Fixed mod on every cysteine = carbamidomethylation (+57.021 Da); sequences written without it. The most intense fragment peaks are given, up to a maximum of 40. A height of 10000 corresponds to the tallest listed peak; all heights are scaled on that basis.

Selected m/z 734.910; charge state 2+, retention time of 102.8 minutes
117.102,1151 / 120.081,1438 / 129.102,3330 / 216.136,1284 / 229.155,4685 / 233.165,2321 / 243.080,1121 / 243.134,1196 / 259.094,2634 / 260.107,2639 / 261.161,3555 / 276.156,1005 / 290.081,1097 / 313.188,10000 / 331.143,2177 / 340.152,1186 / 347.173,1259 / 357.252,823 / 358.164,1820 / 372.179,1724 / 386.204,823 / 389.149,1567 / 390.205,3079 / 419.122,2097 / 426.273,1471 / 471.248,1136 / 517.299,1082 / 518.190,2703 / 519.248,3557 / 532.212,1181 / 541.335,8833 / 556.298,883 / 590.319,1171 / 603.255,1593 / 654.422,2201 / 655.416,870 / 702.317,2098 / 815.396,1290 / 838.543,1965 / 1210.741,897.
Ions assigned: y2 = 229.155, b2 = 260.107, PSK internal = 313.188, y3 = 357.252, EEI internal = 372.179, b3 = 389.149, CEE internal = 419.122, y4-18 = 426.273, b4 = 518.190, CEEI internal = 532.212, y5 = 541.335, y6 = 654.422, b6 = 702.317, b7 = 815.396, y8 = 838.543
ID: VCEEIAIIPSKPL
Match confidence: 99%
PTMs: only the fixed ones
Molecular formula: C66H113N15O20S
Calculated monoisotopic mass: 1467.8007 Da
Share of listed intensity explained: 52%
Species: Danio rerio
Peptide ends: one end was not made by the enzyme
Order not fixed by the main ion series: V1-C2, P9-S10, P12-L13

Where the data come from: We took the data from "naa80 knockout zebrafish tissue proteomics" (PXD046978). The biological source of the sample is Danio rerio. Zebrafish carrying CRISPR knockout alleles of naa80, the actin N-terminal acetyltransferase, were used to test whether Naa80 acetylates actins in vivo. Skeletal muscle, heart and gut from wild-type, heterozygous and homozygous (two allele) adult fish were analysed by shotgun proteomics to read actin N-terminal acetylation status. Sample conditions: material: gut; genotype: wild type. Proteins were subjected to digestion with trypsin. Instrument = Orbitrap Exploris 480; fragmentation = HCD.